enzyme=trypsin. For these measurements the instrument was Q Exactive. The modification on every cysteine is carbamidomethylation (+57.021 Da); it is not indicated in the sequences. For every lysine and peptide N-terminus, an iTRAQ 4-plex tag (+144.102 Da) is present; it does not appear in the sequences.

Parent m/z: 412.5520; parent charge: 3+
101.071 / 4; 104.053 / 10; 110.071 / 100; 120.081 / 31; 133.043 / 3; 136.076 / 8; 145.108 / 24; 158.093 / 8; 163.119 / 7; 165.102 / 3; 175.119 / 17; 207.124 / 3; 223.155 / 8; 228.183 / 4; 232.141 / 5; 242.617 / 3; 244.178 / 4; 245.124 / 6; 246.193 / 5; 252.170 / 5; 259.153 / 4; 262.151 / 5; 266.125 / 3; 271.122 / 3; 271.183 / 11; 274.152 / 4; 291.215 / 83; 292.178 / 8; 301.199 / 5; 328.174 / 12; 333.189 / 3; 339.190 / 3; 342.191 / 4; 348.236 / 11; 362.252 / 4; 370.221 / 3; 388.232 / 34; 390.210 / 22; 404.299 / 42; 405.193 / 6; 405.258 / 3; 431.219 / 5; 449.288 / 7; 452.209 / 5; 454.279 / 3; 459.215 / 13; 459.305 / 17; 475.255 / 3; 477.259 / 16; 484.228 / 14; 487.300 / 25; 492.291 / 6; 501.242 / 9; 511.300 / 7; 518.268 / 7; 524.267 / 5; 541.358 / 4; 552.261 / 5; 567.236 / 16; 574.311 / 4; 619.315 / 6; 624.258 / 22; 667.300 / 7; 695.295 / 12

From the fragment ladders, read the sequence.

The precursor is at m/z 412.5520, its charge is 3+, and its neutral mass is 1234.634 Da.

y-ion series, C-terminus onward, starting at 19.018 (water plus a proton):
y1 291.215: +272.197 = K(+144.10)
y2 404.299: +113.084 = L/I
y3 541.358: +137.059 = H
Remaining mass between the last y ion and MH+: 694.28 = unidentified residues

b ladder, read from the N-terminal end, beginning with a proton (1.007):
b1 292.178: +291.171 = F with the terminal +144.10
b2 452.209: +160.031 = C(+57.02)
b3 567.236: +115.027 = D
b4 624.258: +57.022 = G
b5 695.295: +71.037 = A
Taking water and the last b ion from MH+ leaves 522.34 = unidentified residues

The peptide assignment is FCDGAHIK, for which the calculated mass is 1234.637 Da. The masses do not tell L from I, so that choice is not read from the ladders.

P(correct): 99%
Labelled peaks: 110.071 imm(H), 120.081 imm(F), 133.043 imm(C(cam)), 145.108 cleaved tag, 262.151 y6^3, 266.125 internal GAH, 271.183 y3^2, 291.215 y1, 292.178 b1, 404.299 y2, 452.209 b2, 541.358 y3, 567.236 b3, 624.258 b4, 667.300 a5, 695.295 b5